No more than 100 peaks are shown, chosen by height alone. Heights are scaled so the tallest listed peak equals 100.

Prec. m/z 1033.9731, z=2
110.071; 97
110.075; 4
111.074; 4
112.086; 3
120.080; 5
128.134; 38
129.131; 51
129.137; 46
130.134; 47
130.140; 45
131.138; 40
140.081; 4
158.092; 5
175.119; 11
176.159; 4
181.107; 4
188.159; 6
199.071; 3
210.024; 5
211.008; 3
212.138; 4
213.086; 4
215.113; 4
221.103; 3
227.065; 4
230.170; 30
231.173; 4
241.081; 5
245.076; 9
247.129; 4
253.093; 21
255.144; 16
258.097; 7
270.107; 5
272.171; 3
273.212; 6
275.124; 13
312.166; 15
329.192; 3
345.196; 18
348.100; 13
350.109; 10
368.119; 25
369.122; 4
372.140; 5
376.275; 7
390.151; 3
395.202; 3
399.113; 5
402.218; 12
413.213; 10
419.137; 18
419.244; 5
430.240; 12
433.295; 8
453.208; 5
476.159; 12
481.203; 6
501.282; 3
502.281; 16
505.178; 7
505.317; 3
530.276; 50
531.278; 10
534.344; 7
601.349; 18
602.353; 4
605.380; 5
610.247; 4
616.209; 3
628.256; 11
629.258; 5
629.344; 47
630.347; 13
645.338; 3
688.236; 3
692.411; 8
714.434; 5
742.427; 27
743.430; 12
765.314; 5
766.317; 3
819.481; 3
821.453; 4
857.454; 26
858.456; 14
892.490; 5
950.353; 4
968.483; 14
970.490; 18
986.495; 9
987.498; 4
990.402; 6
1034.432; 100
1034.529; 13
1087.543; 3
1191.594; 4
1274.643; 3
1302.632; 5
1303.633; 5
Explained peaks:
| m/z | ion |
|---|---|
| 628.256 | y5 |
| 765.314 | y6 +H |
| 345.196 | b1 +(tmt)-D |
| 402.218 | b2 +G |
| 530.276 | b3 +Q |
| 629.344 | b4 +V |
| 742.427 | b5 +I |
| 857.454 | b6 +N(deam) |
| 986.495 | b7 +E |
| 1087.543 | b8 +T |
| 1302.632 | b10 +SQ |
| 610.247 | y5-H2O |
| 968.483 | b7-H2O |
| 502.281 | a3 |
| 601.349 | a4 |
| 714.434 | a5 |
| 1274.643 | a10 |
| 368.119 | int. HDD |
| 390.151 | int. HHD |
| 481.203 | int. HDDL |
| 505.178 | int. HHDD |
| 110.071 | imm H |
| 230.170 | cleaved tag |
| 128.134 | reporter |
| 129.131 | reporter |
| 129.137 | reporter |
| 130.134 | reporter |
| 130.140 | reporter |
| 131.138 | reporter |
| 111.074 | imm H 13C |
| 231.173 | cleaved tag 13C |
| 369.122 | int. HDD 13C |
| 531.278 | b3 13C |
| 602.353 | a4 13C |
| 629.258 | y5 13C |
| 630.347 | b4 13C |
| 743.430 | b5 13C |
| 766.317 | y6 13C |
| 858.456 | b6 13C |
| 987.498 | b7 13C |
| 1303.633 | b10 13C |
Potential peptides:
1) (tmt)-DGQVIN(deam)ETSQHHDDLE: near certain
Chemical formula: C82[13C]4H132N23[15N]O35
Calculated mass: 2065.9391 Da
Precursor mass error: -3.6 ppm
Matched intensity: 62%
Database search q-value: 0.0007
Protein match: Vimentin (VIM, P08670)
Residues: 451-466
Protein's organism: Homo sapiens

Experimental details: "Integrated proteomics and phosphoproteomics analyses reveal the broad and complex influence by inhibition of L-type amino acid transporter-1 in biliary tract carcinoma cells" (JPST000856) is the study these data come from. Organism: Homo sapiens. Conditions of this sample: strain: KKU-213; material: biliary tract cancer cells; extract: whole proteome. Proteolysis: trypsin. Data acquired on Q Exactive.